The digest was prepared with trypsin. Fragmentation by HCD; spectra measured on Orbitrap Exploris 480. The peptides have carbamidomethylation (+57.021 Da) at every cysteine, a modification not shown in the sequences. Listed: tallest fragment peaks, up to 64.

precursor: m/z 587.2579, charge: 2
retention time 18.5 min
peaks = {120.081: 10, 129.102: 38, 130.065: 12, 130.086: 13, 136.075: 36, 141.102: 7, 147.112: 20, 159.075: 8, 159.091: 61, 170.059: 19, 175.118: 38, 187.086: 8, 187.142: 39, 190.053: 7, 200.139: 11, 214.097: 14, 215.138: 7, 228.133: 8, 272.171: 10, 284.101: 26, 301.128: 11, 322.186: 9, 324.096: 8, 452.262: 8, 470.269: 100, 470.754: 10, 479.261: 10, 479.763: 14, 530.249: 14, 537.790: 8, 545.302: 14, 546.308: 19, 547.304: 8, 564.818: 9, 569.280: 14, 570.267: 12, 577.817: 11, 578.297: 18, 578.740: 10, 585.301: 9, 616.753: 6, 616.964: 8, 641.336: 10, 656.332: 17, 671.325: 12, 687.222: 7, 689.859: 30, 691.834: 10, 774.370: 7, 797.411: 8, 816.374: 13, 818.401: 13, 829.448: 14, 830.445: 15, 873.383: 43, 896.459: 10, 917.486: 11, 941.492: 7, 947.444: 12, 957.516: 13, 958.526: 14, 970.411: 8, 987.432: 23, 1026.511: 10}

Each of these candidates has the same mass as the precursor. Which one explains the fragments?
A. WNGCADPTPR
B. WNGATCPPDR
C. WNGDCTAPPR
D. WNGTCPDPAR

A: WNGCADPTPR.

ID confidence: 99%
Assigned peaks:
175.118,y1
272.171,y2
470.269,y4
585.301,y5
656.332,y6
816.374,y7
873.383,y8
987.432,y9
301.128,b2
452.262,y4-H2O
970.411,y9-NH3
284.101,b2-NH3
687.222,b6-NH3
578.740,precursor-NH3^2
159.091,imm. W